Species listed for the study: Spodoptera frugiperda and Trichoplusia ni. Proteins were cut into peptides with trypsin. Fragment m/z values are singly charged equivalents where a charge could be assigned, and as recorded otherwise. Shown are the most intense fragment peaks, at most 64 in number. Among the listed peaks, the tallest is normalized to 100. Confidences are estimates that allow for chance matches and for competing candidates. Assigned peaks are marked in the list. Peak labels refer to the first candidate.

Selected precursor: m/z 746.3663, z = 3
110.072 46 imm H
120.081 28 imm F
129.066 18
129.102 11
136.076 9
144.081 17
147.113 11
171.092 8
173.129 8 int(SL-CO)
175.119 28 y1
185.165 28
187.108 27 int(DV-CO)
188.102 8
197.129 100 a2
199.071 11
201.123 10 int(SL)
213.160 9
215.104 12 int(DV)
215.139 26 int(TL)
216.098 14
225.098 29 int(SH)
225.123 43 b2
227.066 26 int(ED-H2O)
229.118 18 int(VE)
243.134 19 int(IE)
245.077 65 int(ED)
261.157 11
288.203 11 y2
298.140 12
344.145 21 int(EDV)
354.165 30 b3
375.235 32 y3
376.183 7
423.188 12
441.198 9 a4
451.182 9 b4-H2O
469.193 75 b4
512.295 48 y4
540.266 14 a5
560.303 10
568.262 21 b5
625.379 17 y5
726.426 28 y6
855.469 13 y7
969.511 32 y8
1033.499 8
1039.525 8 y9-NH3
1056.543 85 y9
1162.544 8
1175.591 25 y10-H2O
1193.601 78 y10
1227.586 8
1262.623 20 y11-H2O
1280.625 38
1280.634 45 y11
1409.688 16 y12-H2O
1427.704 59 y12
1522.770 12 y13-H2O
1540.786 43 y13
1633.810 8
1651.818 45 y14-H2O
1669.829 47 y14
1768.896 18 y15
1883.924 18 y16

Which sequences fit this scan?
  [Gln->pyro-Glu]-QIEDVELFSHSNETLHSLR	firm

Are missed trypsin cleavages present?
It has none.